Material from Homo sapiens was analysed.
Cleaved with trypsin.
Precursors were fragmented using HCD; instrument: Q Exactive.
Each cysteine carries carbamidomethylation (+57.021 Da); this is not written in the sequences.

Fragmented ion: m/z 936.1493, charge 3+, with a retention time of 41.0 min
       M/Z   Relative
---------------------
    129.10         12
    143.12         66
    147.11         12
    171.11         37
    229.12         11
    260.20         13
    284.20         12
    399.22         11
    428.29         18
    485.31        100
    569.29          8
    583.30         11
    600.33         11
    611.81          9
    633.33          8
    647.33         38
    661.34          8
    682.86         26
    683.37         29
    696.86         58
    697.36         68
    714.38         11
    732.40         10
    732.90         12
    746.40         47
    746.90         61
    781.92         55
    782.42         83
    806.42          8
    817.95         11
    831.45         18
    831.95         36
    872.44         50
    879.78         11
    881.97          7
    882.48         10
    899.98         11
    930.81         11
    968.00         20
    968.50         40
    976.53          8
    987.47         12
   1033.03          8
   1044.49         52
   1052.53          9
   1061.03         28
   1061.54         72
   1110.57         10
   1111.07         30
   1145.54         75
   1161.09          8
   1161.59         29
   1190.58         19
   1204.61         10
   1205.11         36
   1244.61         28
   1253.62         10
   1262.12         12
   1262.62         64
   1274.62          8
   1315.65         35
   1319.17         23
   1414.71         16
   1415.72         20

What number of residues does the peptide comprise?
The peptide is 28 residues long.

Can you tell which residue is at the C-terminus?
Lysine (K)

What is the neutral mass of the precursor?
2805.426 Da, which is the difference m/z − 1.00728 multiplied by 3.

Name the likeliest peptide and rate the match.
GIIDSTVGEHRQVVAVTGDGTNDGPALK
Certainty: 99%
Also possible: none found

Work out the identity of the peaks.
y1-H2O+	129.10
a2+	143.12
y1+	147.11
b2+	171.11
int. ID	229.12
y2+	260.20
b3+	284.20
b4+	399.22
y4+	428.29
y5+	485.31
b6-H2O+	569.29
b11++	583.30
y6+	600.33
b12++	647.33
b13++	696.86
b13++ iso1	697.36
y7+	714.38
b14++	746.40
b14++ iso1	746.90
b15++	781.92
b15++ iso1	782.42
b16++	831.45
b17++	881.97
b17++ iso1	882.48
b19++	968.00
b19++ iso1	968.50
y10+	987.47
y11+	1044.49
y21-NH3++	1052.53
y21++	1061.03
y22++	1110.57
y12+	1145.54
y23++	1161.09
y24++	1204.61
y13+	1244.61
y25-NH3++	1253.62
y25++	1262.12
y14+	1315.65
y15+	1414.71
y15+ iso1	1415.72

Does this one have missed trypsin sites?
1 skipped, after R11.

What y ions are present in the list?
y1, y2, y4, y5, y6, y7, y10, y11, y12, y13, y14, y15, y21, y22, y23, y24 and y25.